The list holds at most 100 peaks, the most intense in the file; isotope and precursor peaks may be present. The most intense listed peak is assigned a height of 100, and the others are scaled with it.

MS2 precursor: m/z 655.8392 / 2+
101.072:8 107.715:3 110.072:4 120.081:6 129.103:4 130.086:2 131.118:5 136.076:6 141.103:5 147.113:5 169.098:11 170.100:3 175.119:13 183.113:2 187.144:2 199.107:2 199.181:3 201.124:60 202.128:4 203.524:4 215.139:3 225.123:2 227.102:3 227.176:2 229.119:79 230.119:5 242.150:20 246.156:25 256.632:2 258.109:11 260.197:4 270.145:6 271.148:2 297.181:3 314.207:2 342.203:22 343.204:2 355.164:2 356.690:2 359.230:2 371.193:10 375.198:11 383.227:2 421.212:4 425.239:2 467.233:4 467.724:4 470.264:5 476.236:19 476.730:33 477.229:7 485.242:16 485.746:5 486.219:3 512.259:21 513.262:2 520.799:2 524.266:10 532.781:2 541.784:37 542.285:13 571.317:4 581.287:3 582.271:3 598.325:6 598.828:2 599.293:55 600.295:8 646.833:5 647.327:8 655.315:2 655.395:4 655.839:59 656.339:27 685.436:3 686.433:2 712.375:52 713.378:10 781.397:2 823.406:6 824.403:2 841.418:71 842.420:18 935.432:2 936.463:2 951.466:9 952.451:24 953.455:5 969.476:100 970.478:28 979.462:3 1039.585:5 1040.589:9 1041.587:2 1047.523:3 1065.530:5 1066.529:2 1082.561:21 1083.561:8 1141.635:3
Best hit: DLIQELSHEAR
Estimated confidence: very strong, 99%
PTMs: none; Formula: C55H91N17O20; Monoisotopic mass: 1309.6626 Da; Protein match: Myosin-binding protein C, cardiac-type (MYBPC3, Q14896); Protein's organism: Homo sapiens; Neutral mass: 1309.664 Da; Residues the ladder does not order: L6-S7
Peak identities:
m/z 101.072: immonium Q
m/z 110.072: immonium H
m/z 175.119: y1
m/z 199.181: int(LI-CO)
m/z 201.124: a2
m/z 202.128: a2 iso1
m/z 227.176: int(LI)
m/z 229.119: b2
m/z 242.150: int(IQ)
m/z 246.156: y2
m/z 258.109: int(QE)
m/z 314.207: a3
m/z 342.203: b3
m/z 343.204: b3 iso1
m/z 356.690: y6++
m/z 371.193: int(IQE)
m/z 375.198: y3
m/z 421.212: y7++
m/z 470.264: b4
m/z 476.236: y8-H2O++
m/z 476.730: y8-NH3++
m/z 477.229: y8-NH3++ iso1
m/z 485.242: y8++
m/z 485.746: y8++ iso1
m/z 512.259: y4
m/z 513.262: y4 iso1
m/z 532.781: y9-H2O++
m/z 541.784: y9++
m/z 542.285: y9++ iso1
m/z 581.287: b5-H2O
m/z 582.271: b5-NH3
m/z 598.325: y10++
m/z 598.828: y10++ iso1
m/z 646.833: precursor-H2O++
m/z 647.327: precursor-NH3++
m/z 655.839: precursor++
m/z 656.339: precursor++ iso1
m/z 823.406: y7-H2O
m/z 824.403: y7-H2O iso1
m/z 841.418: y7
m/z 842.420: y7 iso1
m/z 951.466: y8-H2O
m/z 952.451: y8-NH3
m/z 953.455: y8-NH3 iso1
m/z 969.476: y8
m/z 970.478: y8 iso1
m/z 1065.530: b9
m/z 1066.529: b9 iso1
m/z 1082.561: y9
m/z 1083.561: y9 iso1

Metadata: Derived from Homo sapiens. Sample conditions: run type: pooled QC; method: Q Exactive HF-X, label-free data-dependent acquisition, unfractionated. The digestion used trypsin. Fragmentation = HCD.